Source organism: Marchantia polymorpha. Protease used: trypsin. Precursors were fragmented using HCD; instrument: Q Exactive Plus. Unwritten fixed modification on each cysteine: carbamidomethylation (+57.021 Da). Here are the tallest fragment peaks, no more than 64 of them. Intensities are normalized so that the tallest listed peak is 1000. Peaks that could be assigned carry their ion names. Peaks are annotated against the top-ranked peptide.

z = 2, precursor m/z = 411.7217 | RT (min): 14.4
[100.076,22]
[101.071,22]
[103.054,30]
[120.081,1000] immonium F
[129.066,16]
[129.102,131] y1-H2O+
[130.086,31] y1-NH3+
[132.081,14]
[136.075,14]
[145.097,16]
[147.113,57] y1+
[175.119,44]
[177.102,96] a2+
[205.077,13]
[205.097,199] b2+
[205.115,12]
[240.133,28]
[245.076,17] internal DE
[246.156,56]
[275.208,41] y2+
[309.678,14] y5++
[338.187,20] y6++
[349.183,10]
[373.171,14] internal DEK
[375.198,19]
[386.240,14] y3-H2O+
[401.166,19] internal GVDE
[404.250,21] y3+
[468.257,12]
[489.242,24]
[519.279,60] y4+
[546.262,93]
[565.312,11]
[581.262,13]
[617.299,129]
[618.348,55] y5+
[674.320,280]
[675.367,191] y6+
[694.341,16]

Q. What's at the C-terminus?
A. K, lysine.

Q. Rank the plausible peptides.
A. FGVDEKK
ID confidence: almost certain